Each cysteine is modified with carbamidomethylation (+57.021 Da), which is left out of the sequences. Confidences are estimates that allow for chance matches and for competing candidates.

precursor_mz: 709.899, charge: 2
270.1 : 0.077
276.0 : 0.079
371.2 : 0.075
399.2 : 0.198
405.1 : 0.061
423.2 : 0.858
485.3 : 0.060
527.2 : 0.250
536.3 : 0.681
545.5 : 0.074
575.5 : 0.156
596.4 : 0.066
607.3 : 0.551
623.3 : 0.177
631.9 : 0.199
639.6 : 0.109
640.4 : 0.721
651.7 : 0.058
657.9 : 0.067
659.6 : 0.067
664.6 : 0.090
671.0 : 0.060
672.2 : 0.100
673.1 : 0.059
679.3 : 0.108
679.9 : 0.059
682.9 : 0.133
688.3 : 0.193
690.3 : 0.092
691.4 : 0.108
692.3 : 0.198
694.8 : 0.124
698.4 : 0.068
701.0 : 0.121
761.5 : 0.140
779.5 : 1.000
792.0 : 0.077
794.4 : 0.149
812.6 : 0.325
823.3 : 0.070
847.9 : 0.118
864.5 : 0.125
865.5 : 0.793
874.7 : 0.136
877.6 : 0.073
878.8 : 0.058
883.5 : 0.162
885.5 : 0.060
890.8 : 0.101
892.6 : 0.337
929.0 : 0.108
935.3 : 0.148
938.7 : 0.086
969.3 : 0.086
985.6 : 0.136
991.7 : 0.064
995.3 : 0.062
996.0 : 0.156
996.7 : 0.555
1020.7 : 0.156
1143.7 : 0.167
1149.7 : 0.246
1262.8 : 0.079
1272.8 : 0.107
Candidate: [Carbamyl]-LIEQLATALFEK - 0.90
Mods: carbamylation on the N-terminus; Molecular formula: C65H107N15O20; Protein's organism: Bacillus subtilis; Residues the ladder does not order: A6-T7
Fragment assignments: y2 (276.0); y3 (423.2); y4 (536.3); y5 (607.3); y7 (779.5); y8 (892.6); y9 (1020.7); y10 (1149.7); y10 2+ (575.5); y11 (1262.8); y11 2+ (631.9); b2 (270.1); b3 (399.2); b4 (527.2); b5 (640.4); b7 (812.6); b8 (883.5); b9 (996.7); b10 (1143.7); b11 (1272.8); y6-H2O (690.3); y6-NH3 (691.4); y7-H2O (761.5); b5-NH3 (623.3); b7-H2O (794.4); b8-H2O (865.5); a3 (371.2); parent-H2O 2+ (701.0)

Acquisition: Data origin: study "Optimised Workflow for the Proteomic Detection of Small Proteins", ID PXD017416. Species sampled: Bacillus subtilis subsp. subtilis str. 168. Sample conditions: strain: 168 trp+; material: cells; extract: Lys-C digest; method: LTQ Orbitrap Elite, CID. Fragmentation type: CID. Expect fragment mass errors of up to 0.5 m/z.